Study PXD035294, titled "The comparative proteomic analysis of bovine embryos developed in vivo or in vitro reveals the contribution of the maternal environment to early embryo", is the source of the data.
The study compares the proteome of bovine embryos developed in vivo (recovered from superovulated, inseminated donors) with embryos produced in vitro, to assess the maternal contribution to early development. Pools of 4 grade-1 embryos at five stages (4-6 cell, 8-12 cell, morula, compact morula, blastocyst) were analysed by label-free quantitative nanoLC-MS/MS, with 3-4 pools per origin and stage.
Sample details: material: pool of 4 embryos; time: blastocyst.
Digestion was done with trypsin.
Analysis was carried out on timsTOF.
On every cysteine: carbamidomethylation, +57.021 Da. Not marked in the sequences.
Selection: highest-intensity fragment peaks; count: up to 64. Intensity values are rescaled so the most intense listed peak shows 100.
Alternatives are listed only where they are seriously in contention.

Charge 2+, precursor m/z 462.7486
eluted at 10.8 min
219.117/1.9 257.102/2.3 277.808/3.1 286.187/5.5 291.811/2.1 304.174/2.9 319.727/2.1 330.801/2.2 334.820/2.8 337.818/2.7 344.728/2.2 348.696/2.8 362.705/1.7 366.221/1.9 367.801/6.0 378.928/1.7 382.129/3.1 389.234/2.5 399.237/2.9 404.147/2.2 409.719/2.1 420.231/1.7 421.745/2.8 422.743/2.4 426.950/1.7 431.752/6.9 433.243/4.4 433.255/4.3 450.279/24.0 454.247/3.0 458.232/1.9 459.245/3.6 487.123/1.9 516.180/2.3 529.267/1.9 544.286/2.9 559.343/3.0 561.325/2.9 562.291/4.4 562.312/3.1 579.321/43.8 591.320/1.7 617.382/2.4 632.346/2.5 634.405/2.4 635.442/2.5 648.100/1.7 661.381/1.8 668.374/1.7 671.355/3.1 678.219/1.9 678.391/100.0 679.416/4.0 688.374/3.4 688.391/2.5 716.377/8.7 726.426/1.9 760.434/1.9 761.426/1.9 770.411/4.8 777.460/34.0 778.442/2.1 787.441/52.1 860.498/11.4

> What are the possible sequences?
{"M[+15.9949]VVEFKR": 0.95}

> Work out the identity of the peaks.
  219.117 a2+
  286.187 y2-NH3+
  389.234 y6++
  433.255 y3-NH3+
  450.279 y3+
  562.291 y4-NH3+
  579.321 y4+
  678.391 y5+
  760.434 y6-NH3+
  777.460 y6+